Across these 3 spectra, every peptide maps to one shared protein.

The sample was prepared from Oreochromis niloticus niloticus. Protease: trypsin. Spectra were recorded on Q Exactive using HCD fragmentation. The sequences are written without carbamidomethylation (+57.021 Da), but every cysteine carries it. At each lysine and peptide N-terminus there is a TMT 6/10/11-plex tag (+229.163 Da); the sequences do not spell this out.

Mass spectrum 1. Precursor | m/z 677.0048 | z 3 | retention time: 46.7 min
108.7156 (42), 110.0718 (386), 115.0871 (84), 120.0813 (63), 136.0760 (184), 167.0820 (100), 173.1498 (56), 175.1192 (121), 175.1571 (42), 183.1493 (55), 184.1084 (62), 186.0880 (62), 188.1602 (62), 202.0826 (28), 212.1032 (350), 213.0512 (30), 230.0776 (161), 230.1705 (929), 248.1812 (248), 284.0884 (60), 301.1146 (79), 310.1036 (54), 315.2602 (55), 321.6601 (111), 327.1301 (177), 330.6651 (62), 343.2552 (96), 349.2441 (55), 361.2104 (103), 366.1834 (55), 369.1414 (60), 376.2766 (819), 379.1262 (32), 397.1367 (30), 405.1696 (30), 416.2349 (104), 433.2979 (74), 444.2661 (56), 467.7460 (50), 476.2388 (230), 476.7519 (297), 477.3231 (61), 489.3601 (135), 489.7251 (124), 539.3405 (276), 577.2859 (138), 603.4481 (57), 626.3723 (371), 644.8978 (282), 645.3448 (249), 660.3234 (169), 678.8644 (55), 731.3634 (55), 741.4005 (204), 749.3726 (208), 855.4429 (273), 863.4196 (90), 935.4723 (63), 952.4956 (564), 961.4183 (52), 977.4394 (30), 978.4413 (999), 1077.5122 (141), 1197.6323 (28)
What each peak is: y1 +K 376.2766, y2 +Y 539.3405, y3 +S 626.3723, y4 +D 741.4005, y5 +N 855.4429, y6 +P 952.4956, y6^2 476.7519, b1 +M 361.2104, b2 +D 476.2388, b3 +T 577.2859, b5 +TA 749.3726, b6 +N 863.4196, b7 +D 978.4413, b8 +V 1077.5122, y6-17 935.4723, y6-18^2 467.7460, b4-18 660.3234, b5-18 731.3634, b7-17 961.4183, internal PN-28 184.1084, internal AN 186.0880, internal ND-28 202.0826, internal PN 212.1032, internal ND 230.0776, internal AND 301.1146, internal PND 327.1301, imm. Y 136.0760, tag ion 230.1705
Proposed sequence: MDTTANDVPNDSYK
Assignment confidence: 0.99

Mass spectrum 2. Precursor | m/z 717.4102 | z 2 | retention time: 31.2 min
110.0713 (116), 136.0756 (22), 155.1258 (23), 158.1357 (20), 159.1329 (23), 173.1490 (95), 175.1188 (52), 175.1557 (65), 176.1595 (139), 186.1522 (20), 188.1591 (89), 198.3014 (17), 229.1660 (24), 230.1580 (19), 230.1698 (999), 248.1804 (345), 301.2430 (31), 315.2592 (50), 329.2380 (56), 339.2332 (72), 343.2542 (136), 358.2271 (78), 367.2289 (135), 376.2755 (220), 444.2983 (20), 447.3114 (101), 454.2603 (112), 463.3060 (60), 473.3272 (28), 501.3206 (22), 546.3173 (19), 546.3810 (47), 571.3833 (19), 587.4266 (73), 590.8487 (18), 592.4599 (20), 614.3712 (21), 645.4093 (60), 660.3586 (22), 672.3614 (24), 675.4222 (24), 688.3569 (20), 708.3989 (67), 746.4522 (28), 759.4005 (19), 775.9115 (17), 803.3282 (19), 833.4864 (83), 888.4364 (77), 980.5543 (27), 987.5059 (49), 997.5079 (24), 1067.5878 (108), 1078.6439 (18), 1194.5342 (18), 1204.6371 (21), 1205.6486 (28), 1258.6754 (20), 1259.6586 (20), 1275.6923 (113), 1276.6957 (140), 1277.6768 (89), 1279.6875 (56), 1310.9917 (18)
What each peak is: y1 +K 376.2755, y2 +A 447.3114, y3 +V 546.3810, y4 +E 675.4222, y5 +A 746.4522, y6 +S 833.4864, y7 +F 980.5543, y8 +S 1067.5878, b1 +H 367.2289, b2 +S 454.2603, b4 +FS 688.3569, b5 +A 759.4005, b6 +E 888.4364, b7 +V 987.5059, a1 339.2332, parent-18^2 708.3989, imm. H 110.0713, tag ion 230.1698
Proposed sequence: HSFSAEVAK
Assignment confidence: 0.99

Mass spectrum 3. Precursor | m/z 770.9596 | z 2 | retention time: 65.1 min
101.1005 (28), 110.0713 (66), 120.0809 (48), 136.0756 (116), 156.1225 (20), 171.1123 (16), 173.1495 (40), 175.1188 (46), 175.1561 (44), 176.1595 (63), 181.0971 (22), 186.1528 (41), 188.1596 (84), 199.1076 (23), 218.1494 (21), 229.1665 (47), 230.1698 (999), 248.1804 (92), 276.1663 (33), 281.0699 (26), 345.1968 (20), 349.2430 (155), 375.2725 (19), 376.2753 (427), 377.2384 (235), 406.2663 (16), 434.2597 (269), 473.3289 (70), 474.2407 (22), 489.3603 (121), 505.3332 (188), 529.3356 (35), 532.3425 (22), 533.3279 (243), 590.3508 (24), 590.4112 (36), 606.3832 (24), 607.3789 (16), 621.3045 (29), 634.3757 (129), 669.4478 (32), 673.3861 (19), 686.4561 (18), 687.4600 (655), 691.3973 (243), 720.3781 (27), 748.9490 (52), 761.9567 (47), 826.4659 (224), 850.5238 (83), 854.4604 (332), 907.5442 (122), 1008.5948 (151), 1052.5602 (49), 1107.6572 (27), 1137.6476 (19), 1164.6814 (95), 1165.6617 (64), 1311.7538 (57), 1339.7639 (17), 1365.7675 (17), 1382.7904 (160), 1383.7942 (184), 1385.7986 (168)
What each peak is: y1 +K 376.2753, y2 +L 489.3603, y3 +T 590.4112, y4 +P 687.4600, y5 +Y 850.5238, y6 +G 907.5442, y7 +T 1008.5948, y8 +V 1107.6572, y9 +G 1164.6814, b1 +F 377.2384, b2 +G 434.2597, b3 +V 533.3279, b4 +T 634.3757, b5 +G 691.3973, b6 +Y 854.4604, b8 +PT 1052.5602, y4-18 669.4478, b5-18 673.3861, a1 349.2430, a2 406.2663, a3 505.3332, a4 606.3832, a6 826.4659, parent-18^2 761.9567, internal PT-28 171.1123, internal PT-18 181.0971, internal PT 199.1076, imm. F 120.0809, imm. Y 136.0756, tag ion 230.1698
Proposed sequence: FGVTGYPTLK
Assignment confidence: 0.99

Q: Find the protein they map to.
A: Protein disulfide-isomerase A4 (PDIA4, I3KAI2).

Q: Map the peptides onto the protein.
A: FGVTGYPTLK (241-250), HSFSAEVAK (332-340), MDTTANDVPNDSYK (577-590).

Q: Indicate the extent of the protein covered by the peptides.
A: Covered: 33 of 639 residues = 5%.